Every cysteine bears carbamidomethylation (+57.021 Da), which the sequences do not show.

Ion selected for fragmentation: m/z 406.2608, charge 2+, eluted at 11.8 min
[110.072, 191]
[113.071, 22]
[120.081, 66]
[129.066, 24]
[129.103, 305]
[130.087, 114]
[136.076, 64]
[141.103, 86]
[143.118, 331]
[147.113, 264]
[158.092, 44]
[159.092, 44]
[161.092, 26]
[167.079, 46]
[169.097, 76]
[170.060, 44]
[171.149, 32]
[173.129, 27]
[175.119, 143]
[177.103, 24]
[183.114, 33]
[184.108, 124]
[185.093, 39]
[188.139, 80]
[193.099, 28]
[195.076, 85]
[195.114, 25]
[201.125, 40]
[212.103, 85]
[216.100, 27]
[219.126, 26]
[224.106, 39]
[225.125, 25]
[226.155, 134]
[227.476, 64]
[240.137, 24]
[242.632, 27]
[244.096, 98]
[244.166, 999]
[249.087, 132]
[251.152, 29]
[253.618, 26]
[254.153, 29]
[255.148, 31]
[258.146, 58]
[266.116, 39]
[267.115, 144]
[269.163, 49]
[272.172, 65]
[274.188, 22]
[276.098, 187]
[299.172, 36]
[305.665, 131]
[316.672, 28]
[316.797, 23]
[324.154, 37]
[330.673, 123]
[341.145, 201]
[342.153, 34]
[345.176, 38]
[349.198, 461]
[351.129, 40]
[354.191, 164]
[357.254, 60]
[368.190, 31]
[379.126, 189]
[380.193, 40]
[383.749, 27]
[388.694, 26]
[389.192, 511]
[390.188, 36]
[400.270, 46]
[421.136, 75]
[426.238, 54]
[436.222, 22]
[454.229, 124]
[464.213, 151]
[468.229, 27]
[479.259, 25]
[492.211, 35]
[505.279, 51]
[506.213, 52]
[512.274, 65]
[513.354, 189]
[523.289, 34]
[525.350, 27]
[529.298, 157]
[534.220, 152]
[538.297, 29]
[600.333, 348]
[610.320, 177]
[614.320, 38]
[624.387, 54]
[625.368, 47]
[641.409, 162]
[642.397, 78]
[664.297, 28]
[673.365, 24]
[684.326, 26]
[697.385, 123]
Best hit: QLGLRPK
Chance of being right: 45%
Also possible: AVQLKPR, probability 20%; none of these, probability 35%
Different peptides fit this precursor.
Assigned peaks under the best match:
244.166  y2
129.103  y1-18
147.113  y1
513.354  y4
226.155  y2-18
130.087  y1-17
400.270  y3
299.172  b3
225.125  b2-17

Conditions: The enzyme used for digestion was trypsin. Instrument: Q Exactive HF (fragmentation by HCD).